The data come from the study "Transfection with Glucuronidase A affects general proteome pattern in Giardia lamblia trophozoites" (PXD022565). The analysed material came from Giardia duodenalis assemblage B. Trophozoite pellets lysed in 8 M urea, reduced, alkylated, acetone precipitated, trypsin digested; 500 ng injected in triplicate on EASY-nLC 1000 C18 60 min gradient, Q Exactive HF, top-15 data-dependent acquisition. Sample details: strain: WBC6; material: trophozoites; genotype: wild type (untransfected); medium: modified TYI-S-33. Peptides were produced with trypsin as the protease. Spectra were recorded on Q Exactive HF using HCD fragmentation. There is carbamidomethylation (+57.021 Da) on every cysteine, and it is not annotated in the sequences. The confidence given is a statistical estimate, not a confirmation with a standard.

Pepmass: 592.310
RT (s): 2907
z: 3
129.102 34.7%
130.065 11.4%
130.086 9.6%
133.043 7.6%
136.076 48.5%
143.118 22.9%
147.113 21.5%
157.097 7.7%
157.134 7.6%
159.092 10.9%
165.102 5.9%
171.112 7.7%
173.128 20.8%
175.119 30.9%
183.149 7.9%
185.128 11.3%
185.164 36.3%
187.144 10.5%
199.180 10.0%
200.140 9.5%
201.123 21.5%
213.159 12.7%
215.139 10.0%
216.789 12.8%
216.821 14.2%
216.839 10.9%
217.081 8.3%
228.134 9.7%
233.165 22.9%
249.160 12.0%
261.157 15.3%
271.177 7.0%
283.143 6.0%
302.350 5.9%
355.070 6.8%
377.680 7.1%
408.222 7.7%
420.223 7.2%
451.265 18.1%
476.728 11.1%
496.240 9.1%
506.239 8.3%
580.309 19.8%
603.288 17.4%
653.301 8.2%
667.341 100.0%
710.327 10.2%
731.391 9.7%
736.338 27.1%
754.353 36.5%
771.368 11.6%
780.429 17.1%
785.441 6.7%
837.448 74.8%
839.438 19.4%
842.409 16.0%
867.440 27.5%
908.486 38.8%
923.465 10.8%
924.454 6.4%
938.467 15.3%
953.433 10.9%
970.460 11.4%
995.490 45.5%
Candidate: YRGEFTLAGISEYIR
Match probability: 0.99
Also possible: -
Mods: none | Residues the ladder does not order: Y1-E4, Y13-I14
Fragment annotation:
175.119	y1
451.265	y3
580.309	y4
667.341	y5
780.429	y6
837.448	y7
908.486	y8
506.239	b4
653.301	b5
754.353	b6
377.680	b6++
867.440	b7
938.467	b8
995.490	b9
271.177	y2-NH3
736.338	b6-H2O
839.438	a7
143.118	internal GI-CO
157.134	internal LA-CO
171.112	internal GI
173.128	internal IS-CO
185.128	internal LA
187.144	internal TL-CO
201.123	internal IS
215.139	internal TL
217.081	internal SE
136.076	immonium Y